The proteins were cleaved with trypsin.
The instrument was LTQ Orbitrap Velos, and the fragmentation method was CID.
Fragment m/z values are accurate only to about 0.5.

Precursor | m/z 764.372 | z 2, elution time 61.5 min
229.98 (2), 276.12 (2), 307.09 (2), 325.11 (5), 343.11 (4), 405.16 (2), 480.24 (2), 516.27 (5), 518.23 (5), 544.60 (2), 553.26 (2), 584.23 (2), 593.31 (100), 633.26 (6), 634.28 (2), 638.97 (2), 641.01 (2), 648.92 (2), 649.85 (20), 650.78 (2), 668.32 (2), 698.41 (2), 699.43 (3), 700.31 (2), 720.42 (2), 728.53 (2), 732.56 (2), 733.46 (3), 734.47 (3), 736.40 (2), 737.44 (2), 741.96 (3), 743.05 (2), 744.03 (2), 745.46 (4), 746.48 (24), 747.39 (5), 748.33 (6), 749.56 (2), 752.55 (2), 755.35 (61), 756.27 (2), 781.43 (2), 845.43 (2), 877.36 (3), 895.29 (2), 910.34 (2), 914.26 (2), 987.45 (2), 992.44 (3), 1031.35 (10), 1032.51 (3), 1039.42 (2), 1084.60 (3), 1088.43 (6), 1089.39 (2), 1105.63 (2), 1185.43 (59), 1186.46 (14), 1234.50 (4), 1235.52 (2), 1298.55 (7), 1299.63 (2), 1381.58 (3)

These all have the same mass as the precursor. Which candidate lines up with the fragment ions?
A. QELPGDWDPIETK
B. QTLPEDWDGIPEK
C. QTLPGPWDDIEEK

Chosen: C (QTLPGPWDDIEEK).

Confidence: almost certain
Matched peaks: 276.12 [y2], 325.11 [b3-H2O], 343.11 [b3], 405.16 [y3], 516.27 [y8^2], 518.23 [y4], 584.23 [y10-H2O^2], 593.31 [y10^2], 633.26 [y5], 634.28 [y5 isotope], 649.85 [y11^2], 748.33 [y6], 755.35 [precursor-H2O^2], 877.36 [b8-H2O], 992.44 [b9-H2O], 1031.35 [y8], 1032.51 [y8 isotope], 1088.43 [y9], 1089.39 [y9 isotope], 1185.43 [y10], 1186.46 [y10 isotope], 1234.50 [b11-H2O], 1298.55 [y11], 1299.63 [y11 isotope]